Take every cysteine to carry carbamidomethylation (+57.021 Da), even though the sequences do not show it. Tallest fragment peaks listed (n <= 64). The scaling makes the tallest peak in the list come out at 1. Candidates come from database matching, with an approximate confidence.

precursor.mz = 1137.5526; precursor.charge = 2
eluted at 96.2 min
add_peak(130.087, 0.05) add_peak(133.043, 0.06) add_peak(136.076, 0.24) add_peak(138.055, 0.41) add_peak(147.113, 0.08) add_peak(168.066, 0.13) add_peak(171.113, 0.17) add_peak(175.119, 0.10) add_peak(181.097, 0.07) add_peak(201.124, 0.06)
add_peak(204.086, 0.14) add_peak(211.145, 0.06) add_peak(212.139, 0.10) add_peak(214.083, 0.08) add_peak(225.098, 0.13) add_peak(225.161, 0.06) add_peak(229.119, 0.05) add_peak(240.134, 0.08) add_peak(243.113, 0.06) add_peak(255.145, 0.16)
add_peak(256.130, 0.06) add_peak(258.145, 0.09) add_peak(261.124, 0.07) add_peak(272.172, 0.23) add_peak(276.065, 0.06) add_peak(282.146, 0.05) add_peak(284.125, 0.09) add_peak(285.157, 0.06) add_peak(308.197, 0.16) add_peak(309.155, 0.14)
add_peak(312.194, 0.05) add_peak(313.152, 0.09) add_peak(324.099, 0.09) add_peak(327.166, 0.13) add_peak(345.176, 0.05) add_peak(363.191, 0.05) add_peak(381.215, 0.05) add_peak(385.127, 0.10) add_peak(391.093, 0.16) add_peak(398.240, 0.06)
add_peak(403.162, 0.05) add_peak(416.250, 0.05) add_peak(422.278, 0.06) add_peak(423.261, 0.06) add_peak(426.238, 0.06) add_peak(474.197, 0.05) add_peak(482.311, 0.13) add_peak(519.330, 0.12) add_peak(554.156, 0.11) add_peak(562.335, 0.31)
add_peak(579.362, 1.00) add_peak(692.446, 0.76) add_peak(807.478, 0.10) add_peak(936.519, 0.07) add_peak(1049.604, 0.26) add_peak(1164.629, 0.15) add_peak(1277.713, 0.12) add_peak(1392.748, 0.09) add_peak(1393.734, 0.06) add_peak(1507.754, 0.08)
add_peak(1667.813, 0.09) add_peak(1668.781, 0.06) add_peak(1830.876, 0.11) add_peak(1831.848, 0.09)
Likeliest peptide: LGSSVYCDDIDLEDIPPLPR 99%
Mods: only the fixed ones
Bond coverage: 17 of 19
Source protein: Opticin (OPTC, Q9UBM4)
Protein positions: 134-153
Order not shown by the fragments: L1-G2, P17-L18
Peak annotations:
add_peak(130.087, 0.05)[unknown] add_peak(133.043, 0.06)[immonium C(cam)] add_peak(136.076, 0.24)[immonium Y] add_peak(138.055, 0.41)[unknown] add_peak(147.113, 0.08)[unknown] add_peak(168.066, 0.13)[unknown] add_peak(171.113, 0.17)[b_2] add_peak(175.119, 0.10)[y_1] add_peak(181.097, 0.07)[unknown] add_peak(201.124, 0.06)[DI-CO internal]
add_peak(204.086, 0.14)[unknown] add_peak(211.145, 0.06)[IP internal] add_peak(212.139, 0.10)[unknown] add_peak(214.083, 0.08)[unknown] add_peak(225.098, 0.13)[unknown] add_peak(225.161, 0.06)[unknown] add_peak(229.119, 0.05)[DI internal] add_peak(240.134, 0.08)[b_3-H2O] add_peak(243.113, 0.06)[unknown] add_peak(255.145, 0.16)[y_2-NH3]
add_peak(256.130, 0.06)[unknown] add_peak(258.145, 0.09)[b_3] add_peak(261.124, 0.07)[unknown] add_peak(272.172, 0.23)[y_2] add_peak(276.065, 0.06)[CD internal] add_peak(282.146, 0.05)[unknown] add_peak(284.125, 0.09)[unknown] add_peak(285.157, 0.06)[unknown] add_peak(308.197, 0.16)[IPP internal] add_peak(309.155, 0.14)[unknown]
add_peak(312.194, 0.05)[unknown] add_peak(313.152, 0.09)[unknown] add_peak(324.099, 0.09)[YC internal] add_peak(327.166, 0.13)[b_4-H2O] add_peak(345.176, 0.05)[b_4] add_peak(363.191, 0.05)[unknown] add_peak(381.215, 0.05)[unknown] add_peak(385.127, 0.10)[unknown] add_peak(391.093, 0.16)[CDD internal] add_peak(398.240, 0.06)[unknown]
add_peak(403.162, 0.05)[unknown] add_peak(416.250, 0.05)[unknown] add_peak(422.278, 0.06)[unknown] add_peak(423.261, 0.06)[unknown] add_peak(426.238, 0.06)[b_5-H2O] add_peak(474.197, 0.05)[unknown] add_peak(482.311, 0.13)[y_4] add_peak(519.330, 0.12)[unknown] add_peak(554.156, 0.11)[YCDD internal] add_peak(562.335, 0.31)[y_5-NH3]
add_peak(579.362, 1.00)[y_5] add_peak(692.446, 0.76)[y_6] add_peak(807.478, 0.10)[y_7] add_peak(936.519, 0.07)[y_8] add_peak(1049.604, 0.26)[y_9] add_peak(1164.629, 0.15)[y_10] add_peak(1277.713, 0.12)[y_11] add_peak(1392.748, 0.09)[y_12] add_peak(1393.734, 0.06)[unknown] add_peak(1507.754, 0.08)[y_13]
add_peak(1667.813, 0.09)[y_14] add_peak(1668.781, 0.06)[unknown] add_peak(1830.876, 0.11)[y_15] add_peak(1831.848, 0.09)[unknown]

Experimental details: Origin (species): Homo sapiens. Label-free shotgun proteomics of aqueous humor from patients with cataract, glaucoma, and pseudoexfoliation syndrome, comparing protein profiles between eye conditions. Twenty-nine samples were each injected about three times. Sample conditions: material: aqueous humor; method: label-free shotgun LC-MS/MS, Q Exactive. Fragmentation = HCD.